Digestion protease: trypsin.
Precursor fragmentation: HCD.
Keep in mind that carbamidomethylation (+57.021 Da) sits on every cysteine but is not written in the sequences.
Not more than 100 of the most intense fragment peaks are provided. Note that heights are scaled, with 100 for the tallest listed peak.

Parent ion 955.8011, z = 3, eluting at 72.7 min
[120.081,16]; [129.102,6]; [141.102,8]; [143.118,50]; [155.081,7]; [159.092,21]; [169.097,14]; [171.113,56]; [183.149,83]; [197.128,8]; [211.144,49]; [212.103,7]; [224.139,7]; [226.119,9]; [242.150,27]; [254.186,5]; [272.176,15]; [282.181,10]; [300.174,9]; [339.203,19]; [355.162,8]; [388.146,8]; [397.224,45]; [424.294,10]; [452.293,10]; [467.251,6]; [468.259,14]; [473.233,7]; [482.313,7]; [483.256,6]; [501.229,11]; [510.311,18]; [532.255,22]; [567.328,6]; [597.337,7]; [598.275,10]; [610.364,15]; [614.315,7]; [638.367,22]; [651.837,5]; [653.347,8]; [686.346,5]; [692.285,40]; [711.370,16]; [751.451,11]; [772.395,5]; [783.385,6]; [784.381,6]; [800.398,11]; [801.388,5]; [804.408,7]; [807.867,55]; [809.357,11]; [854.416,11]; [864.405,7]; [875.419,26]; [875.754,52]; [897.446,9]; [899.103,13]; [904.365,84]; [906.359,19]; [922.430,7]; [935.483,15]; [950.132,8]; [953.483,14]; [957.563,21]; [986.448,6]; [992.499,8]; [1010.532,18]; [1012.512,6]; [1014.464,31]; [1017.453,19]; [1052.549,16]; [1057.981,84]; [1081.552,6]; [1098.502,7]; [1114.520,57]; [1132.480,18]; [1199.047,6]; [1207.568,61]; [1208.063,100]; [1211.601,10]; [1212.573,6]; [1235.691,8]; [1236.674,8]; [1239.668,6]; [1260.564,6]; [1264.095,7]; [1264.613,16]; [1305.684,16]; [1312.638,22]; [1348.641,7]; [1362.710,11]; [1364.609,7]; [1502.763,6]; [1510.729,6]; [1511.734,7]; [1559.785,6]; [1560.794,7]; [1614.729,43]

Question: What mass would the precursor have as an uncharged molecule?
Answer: Mass (neutral) 2864.381 Da, computed as (m/z − 1.00728) × 3.

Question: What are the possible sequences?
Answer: GIAPIWISGENIPQEKDIPDCPCGAK 99%

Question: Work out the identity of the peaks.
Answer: 129.102 (y1-H2O), 141.102 (int. AP-CO), 143.118 (a2), 159.092 (immonium W), 169.097 (int. AP), 171.113 (b2), 183.149 (int. PI-CO), 211.144 (int. PI), 224.139 (b3-H2O), 226.119 (int. PQ), 242.150 (b3), 272.176 (int. IW-CO), 282.181 (int. IAP), 300.174 (int. IW), 339.203 (b4), 355.162 (int. PQE), 388.146 (int. SGEN), 397.224 (int. PIW), 424.294 (a5), 452.293 (b5), 468.259 (int. APIW), 483.256 (int. PQEK), 501.229 (int. QEKD), 510.311 (int. PIWI), 532.255 (y5), 597.337 (int. PIWIS), 638.367 (b6), 692.285 (y6), 711.370 (int. PQEKDI), 751.451 (b7), 807.867 (y14^2), 864.405 (y15^2), 875.419 (y23^3), 875.754 (y23^3 isotope), 899.103 (y24^3), 904.365 (y8), 950.132 (parent-NH3^3), 1014.464 (y18^2), 1017.453 (y9), 1057.981 (y19^2), 1114.520 (y20^2), 1132.480 (y10), 1199.047 (y21-NH3^2), 1207.568 (y21^2), 1208.063 (y21^2 isotope), 1260.564 (y11), 1264.095 (y22^2), 1312.638 (y23^2), 1614.729 (y14)